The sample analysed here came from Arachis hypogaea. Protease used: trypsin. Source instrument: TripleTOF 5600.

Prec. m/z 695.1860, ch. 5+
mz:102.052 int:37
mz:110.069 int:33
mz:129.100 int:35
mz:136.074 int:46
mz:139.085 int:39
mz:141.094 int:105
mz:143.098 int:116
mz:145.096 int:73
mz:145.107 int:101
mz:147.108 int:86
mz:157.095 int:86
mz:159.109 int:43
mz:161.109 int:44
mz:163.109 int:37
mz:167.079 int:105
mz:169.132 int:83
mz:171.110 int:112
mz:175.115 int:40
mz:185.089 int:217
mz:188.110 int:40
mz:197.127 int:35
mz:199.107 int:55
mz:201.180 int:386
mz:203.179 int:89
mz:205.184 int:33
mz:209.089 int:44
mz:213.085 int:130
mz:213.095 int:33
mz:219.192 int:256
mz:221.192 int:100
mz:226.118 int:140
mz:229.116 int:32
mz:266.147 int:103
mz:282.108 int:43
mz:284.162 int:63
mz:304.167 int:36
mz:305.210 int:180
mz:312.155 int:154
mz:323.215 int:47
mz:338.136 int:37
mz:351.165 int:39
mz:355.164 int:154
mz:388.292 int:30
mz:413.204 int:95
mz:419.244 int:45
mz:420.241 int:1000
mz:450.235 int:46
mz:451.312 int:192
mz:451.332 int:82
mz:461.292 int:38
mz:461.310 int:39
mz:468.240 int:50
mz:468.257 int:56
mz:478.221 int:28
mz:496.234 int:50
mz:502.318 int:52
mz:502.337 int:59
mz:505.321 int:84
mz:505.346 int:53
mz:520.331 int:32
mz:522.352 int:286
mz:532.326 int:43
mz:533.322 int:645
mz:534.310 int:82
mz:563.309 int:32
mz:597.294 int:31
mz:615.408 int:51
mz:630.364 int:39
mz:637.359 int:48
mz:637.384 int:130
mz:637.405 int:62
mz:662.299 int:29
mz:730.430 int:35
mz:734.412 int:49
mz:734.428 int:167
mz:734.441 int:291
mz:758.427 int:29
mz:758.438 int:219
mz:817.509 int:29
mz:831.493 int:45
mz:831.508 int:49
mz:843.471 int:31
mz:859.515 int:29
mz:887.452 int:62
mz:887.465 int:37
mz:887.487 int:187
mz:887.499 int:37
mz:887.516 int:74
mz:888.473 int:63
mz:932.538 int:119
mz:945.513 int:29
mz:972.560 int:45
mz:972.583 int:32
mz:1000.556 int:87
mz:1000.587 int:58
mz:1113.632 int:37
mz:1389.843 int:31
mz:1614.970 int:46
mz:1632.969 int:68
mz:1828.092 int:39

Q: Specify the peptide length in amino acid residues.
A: A total of 24 residues.

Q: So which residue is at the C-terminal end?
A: The residue is lysine (K).

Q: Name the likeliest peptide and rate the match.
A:
1) [iTRAQ8plex]-DLPQELLSK[iTRAQ8plex]PVDPSPSVEPTPDAK[iTRAQ8plex] (secure)

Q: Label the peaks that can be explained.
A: 420.24 [b1]; 533.32 [b2]; 734.44 [y4]; 522.35 [y2]; 758.44 [b4]; 451.31 [y1]; 887.49 [b5]; 305.21 [intact tag]; 312.16 [int. PVD]; 637.38 [y3]; 932.54 [y6]; 413.20 [int. PSVE]; 1000.56 [b6]; 505.32 [a2]; 1632.97 [b9]; 496.23 [int. PVDPS]; 468.24 [int. LPQE]; 1614.97 [b9-H2O]; 972.56 [b12^2]; 630.36 [b3]; 1113.63 [b7]

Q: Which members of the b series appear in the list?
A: b1, b2, b3, b4, b5, b6, b7, b9 and b12.

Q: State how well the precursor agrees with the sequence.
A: Calc. m/z 695.1928, error -9.8 ppm.

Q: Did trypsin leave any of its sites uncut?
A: No site was missed.

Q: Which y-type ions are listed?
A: y1, y2, y3, y4 and y6.